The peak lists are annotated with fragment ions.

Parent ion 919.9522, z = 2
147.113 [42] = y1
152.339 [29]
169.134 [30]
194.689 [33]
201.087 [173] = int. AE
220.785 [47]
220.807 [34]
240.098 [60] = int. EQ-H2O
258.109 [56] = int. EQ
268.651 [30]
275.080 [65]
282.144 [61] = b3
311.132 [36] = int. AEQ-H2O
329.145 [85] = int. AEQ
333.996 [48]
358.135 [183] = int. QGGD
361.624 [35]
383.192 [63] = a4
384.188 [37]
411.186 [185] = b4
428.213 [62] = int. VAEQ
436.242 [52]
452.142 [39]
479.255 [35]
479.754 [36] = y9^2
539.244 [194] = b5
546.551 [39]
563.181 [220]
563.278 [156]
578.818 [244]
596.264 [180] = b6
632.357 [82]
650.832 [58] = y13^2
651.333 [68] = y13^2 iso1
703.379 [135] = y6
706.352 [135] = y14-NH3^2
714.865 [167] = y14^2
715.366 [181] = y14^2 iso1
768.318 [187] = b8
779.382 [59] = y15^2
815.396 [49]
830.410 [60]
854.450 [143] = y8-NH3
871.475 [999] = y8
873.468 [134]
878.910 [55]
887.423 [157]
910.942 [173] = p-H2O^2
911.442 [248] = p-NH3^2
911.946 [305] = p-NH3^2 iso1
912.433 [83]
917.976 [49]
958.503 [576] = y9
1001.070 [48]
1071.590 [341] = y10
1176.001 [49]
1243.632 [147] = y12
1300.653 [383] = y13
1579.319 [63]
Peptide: (-17.03)-QVAEQGGDLSPAANRSQK (near certain)
Mods: cyclisation to pyroglutamate on the N-terminus | Monoisotopic mass: 1837.8919 Da | Mass error: -1.1 ppm | Intensity explained: 74% | From protein: Serine/threonine-protein kinase 10 (STK10, O94804) | Taxon: Homo sapiens | Neutral mass: 1837.890 Da | Stretches of unproven order: Q1-A3, G7-D8, P11-A12, A13-Q17

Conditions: Organism of origin: Homo sapiens. Sample conditions: strain: NB4; material: cells; medium: RPMI-1640; method: label-free nanoLC-MS/MS, Q Exactive, Top10 HCD. Digestion: trypsin. The experiment used HCD for fragmentation.